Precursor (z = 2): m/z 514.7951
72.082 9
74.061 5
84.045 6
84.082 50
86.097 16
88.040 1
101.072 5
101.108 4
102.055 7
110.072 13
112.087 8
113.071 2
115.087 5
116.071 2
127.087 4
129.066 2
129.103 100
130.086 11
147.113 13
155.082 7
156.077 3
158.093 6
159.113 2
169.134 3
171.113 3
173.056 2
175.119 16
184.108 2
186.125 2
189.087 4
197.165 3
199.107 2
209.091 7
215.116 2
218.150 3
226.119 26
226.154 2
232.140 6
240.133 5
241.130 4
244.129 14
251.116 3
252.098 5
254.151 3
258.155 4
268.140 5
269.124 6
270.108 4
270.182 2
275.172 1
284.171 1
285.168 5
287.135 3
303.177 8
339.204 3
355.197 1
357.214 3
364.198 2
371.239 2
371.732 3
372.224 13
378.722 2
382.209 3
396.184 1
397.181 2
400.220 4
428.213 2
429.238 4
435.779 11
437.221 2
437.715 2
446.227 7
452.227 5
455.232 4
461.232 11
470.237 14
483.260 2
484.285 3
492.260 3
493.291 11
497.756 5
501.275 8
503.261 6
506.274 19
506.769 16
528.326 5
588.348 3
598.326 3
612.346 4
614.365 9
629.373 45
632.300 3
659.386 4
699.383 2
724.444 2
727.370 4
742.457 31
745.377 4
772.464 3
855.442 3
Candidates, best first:
1) (carb)-DKITRPGAK | very high
Modified residues: carbamylation on the N-terminus
Matched intensity: 51%
Bond coverage: 8 of 8
Protein's organism: Homo sapiens
Precursor neutral mass: 1027.576 Da
Order not shown by the fragments: none
Fragment matches: imm(T) 74.06, imm(K-17) 84.08, imm(L/I) 86.10, imm(D) 88.04, imm(K) 101.11, imm(R-17) 112.09, y1-18 129.10, y1-17 130.09, y1 147.11, y2 218.15, int. PGA 226.12, b2-18 269.12, b2-17 270.11, y3 275.17, b2 287.14, y4-17 355.20, int. ITR 371.24, y7^2 371.73, y4 372.22, b3-18 382.21, b3 400.22, y8^2 435.78, b4-18 483.26, y5 528.33, y6-17 612.35, y6 629.37, y7-18 724.44, y7 742.46

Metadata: The sample analysed here came from Homo sapiens. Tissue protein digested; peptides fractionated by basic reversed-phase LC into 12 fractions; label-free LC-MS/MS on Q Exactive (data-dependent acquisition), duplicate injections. The sample: material: lung tissue; clinical group: lung squamous cell carcinoma tumor; method: label-free LC-MS/MS, Q Exactive, basic reversed-phase fractionation; fraction: bRPLC fraction 12. Protease used: trypsin. Ions fragmented via HCD.